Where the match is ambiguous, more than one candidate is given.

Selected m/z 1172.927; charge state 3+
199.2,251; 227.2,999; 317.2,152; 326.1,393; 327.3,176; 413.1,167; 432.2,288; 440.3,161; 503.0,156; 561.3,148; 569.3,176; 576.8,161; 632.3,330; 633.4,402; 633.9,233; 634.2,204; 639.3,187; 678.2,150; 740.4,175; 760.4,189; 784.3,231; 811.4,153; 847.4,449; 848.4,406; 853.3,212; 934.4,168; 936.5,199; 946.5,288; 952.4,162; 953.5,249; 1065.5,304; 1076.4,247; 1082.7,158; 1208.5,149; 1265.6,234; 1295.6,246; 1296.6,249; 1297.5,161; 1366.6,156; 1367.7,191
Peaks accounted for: 227.2: b2, 847.4: y8, 633.4: b12 2+, 326.1: b3, 632.3: y6, 1065.5: b10, 946.5: y9, 432.2: y4, 199.2: a2, 1296.6: y12 M+1, 1076.4: b20 2+, 1295.6: y12, 1265.6: b12, 784.3: b7, 760.4: y7, 934.4: b9-H2O, 952.4: b9, 1366.6: y13, 317.2: y3, 561.3: y5
Sequences that fit:
#1 ILVIDDDPAIAELVAVNLEM[+15.9949]AGYEVSQAEDGIK, probable
Mods: oxidation on M20; Monoisotopic mass: 3515.7593 Da; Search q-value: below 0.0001; Protein match: DNA-binding dual master transcriptional regulator RpaA (Tery_4937, Q10V72); Location: 4-36; Species: Trichodesmium erythraeum; Stretches of unproven order: I4-D7, P8-A9, A11-E12, L13-M20, G22-E24, G31-K33

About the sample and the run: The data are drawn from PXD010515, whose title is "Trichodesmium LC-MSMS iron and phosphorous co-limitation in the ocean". The sample comes from Trichodesmium erythraeum IMS101. Sample conditions: strain: IMS101. Enzyme used for proteolysis: trypsin. Instrument | Orbitrap Fusion. Fragment masses are of low resolution, good to about 0.5 m/z.